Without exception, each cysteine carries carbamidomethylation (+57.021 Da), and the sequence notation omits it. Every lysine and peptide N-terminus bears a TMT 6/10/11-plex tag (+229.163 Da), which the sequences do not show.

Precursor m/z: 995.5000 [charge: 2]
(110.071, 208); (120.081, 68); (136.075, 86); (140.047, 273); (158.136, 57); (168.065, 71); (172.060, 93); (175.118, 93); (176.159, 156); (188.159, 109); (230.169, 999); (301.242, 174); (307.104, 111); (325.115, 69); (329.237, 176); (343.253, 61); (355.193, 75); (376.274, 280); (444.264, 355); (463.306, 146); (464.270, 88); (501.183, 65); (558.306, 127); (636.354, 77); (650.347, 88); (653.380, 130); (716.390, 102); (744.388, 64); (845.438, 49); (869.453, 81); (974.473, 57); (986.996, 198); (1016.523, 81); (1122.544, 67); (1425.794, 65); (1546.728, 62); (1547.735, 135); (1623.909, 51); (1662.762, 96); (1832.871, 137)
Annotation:
| m/z | ion |
|---|---|
| 230.17 | intact tag |
| 444.26 | b2 |
| 376.27 | y1 |
| 329.24 | b1 |
| 301.24 | a1 |
| 463.31 | y2 |
| 653.38 | y3 |
| 558.31 | b4 |
| 716.39 | a5 |
| 1016.52 | y6 |
| 869.45 | y5 |
| 636.35 | y3-NH3 |
| 120.08 | imm(F) |
| 744.39 | b5 |
| 1546.73 | y11 |
| 974.47 | b7 |
| 845.44 | b6 |
Suggested sequence: VDGGWTEFSEW(+3.99)SK
Assignment confidence: 90%
Mass error: -1.6 ppm | Share of listed intensity explained: 55% | Cleavages seen: 10 of 12 | Protein match: Uncharacterized protein (NEMVEDRAFT_v1g121670, A7SKJ0) | Position in protein: 1-13 | Organism: Nematostella vectensis | Order not fixed by the main ion series: S9-E10

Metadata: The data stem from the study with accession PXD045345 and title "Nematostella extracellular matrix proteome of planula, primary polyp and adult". The origin of the sample is Nematostella vectensis. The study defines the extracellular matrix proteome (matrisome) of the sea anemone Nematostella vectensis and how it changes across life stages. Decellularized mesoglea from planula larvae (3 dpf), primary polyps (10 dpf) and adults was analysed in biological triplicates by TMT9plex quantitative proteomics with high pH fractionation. Sample conditions: material: decellularized mesoglea (extracellular matrix). Enzyme used for proteolysis: trypsin. The measurements were made on Q Exactive.